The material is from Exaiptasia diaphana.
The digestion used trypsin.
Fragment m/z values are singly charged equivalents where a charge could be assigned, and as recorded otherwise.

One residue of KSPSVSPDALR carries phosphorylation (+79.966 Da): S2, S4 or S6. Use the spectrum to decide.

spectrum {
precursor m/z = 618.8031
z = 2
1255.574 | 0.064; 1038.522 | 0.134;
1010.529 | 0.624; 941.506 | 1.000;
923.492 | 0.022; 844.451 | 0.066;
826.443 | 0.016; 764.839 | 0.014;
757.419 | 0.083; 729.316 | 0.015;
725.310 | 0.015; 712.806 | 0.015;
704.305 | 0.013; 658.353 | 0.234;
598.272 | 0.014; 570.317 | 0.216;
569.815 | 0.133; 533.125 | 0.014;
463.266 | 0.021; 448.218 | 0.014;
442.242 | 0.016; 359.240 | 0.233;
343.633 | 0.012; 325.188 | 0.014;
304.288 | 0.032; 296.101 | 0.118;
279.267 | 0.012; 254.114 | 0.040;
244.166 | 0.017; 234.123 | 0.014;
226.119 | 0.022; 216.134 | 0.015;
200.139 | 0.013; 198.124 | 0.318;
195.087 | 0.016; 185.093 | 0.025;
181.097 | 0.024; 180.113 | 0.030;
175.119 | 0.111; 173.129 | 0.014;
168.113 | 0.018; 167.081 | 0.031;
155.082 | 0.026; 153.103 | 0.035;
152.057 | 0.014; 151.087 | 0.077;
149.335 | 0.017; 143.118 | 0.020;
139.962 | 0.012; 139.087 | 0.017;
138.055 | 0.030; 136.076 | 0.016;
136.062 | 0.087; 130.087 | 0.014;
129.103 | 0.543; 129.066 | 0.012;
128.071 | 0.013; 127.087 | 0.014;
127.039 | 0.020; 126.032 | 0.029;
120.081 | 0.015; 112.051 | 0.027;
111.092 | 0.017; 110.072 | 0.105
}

What is seen for b2 at 296.101, y8 at 844.451 and y9 at 941.506 fits S2 and does not fit S4. When tested against b2 at 296.101, y6 at 658.353 and y9 at 941.506, the placement at S2 holds and the placement at S6 does not. Site: S2. Peptide: KS[Phospho]PSVSPDALR.

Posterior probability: 99%
Labelled peaks: 167.08 -> int PS-H2O, 175.12 -> y1, 185.09 -> int PS, 198.12 -> b2-H3PO4, 296.10 -> b2, 359.24 -> y3, 569.82 -> p-H3PO4^2, 658.35 -> y6, 757.42 -> y7, 826.44 -> y8-H2O, 844.45 -> y8, 923.49 -> y9-H2O, 941.51 -> y9, 1010.53 -> y10-H3PO4